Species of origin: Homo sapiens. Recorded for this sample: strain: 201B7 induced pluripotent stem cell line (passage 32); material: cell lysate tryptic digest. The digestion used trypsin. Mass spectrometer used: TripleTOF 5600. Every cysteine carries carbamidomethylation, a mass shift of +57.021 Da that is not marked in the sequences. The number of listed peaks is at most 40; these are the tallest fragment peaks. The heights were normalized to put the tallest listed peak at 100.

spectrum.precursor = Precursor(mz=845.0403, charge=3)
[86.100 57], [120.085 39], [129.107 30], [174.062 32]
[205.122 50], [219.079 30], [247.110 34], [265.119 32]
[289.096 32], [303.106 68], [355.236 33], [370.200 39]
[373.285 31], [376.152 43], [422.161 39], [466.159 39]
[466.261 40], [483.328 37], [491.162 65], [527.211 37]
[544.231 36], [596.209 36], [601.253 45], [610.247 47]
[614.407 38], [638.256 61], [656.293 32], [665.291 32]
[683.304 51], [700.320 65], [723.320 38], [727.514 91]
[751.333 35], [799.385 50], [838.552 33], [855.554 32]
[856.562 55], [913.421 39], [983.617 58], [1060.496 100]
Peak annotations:
* 723.320 = y6
* 544.231 = b5
* 601.253 = b6 +G
* 700.320 = b7 +V
* 799.385 = b8 +V
* 913.421 = b9 +N
* 1060.496 = b10 +F
* 527.211 = b5-NH3
* 683.304 = b7-NH3
Leading candidate: DTAQQGVVNFPYDDFIQCVMSV
Confidence in the match: fairly confident
PTMs: only the fixed ones; Formula: C111H165N27O37S2; Calculated mass: 2532.1301 Da; Share of listed intensity explained: 26%; Backbone bonds with an ion: 7 of 21; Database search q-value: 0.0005; From protein: Sorcin (SRI, P30626); Location: 177-198; Taxon: Homo sapiens; Order not shown by the fragments: D1-Q5, P11-I16, Q17-V22